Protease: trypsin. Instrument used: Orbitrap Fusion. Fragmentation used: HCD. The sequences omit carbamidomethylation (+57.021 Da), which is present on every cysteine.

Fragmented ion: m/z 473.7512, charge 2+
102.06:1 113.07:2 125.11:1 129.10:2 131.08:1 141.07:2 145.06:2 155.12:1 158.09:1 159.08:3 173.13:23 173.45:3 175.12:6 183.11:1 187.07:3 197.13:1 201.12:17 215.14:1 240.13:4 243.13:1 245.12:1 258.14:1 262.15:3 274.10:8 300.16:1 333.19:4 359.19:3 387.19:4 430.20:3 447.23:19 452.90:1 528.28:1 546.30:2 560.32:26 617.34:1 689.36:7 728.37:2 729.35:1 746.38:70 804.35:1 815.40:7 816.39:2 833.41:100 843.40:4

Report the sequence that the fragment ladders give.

The precursor m/z of 473.7512 at charge 2+ translates to a neutral mass of 945.488 Da.

We read the y series from the C-terminus, starting from water plus a proton (19.018):
y1 175.12: +156.10 = R
y2 262.15: +87.03 = S
y3 333.19: +71.04 = A
y4 447.23: +114.04 = N
y5 560.32: +113.09 = L/I
y6 689.36: +129.04 = E
y7 746.38: +57.02 = G
y8 833.41: +87.03 = S
Going from the last y ion to the whole peptide (MH+): 113.09 = L/I

b ions in order from the N-terminus, measured from a proton (1.007):
b2 201.12: +200.11 = a gap that may be L/I + S, or T + V (this step gives no order)
b3 258.14: +57.02 = G
b4 387.19: +129.05 = E

The assignment is ISGEINASR, and calculation gives its mass as 945.488 Da. The ladders do not distinguish L from I.

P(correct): 0.99
Peak labels: imm. E (102.06) | internal-AS-CO (131.08) | internal-AS-H2O (141.07) | internal-SG (145.06) | y1-NH3+ (158.09) | internal-AS (159.08) | a2+ (173.13) | y1+ (175.12) | b2-H2O+ (183.11) | internal-GE (187.07) | b2+ (201.12) | internal-EI-CO (215.14) | b3-H2O+ (240.13) | internal-EI (243.13) | y2-NH3+ (245.12) | b3+ (258.14) | y2+ (262.15) | internal-SGE (274.10) | internal-GEI (300.16) | y3+ (333.19) | a4+ (359.19) | b4+ (387.19) | y4-NH3+ (430.20) | y4+ (447.23) | y5+ (560.32) | y6+ (689.36) | y7-H2O+ (728.37) | y7-NH3+ (729.35) | y7+ (746.38) | y8-H2O+ (815.40) | y8-NH3+ (816.39) | y8+ (833.41)
Likely interfering peptide: LREEM[+15.9949]EAAGKDR, charge 3, m/z 474.23; its peaks: b4+ (528.28) | y5+ (546.30) | y6+ (617.34) | b6+ (804.35)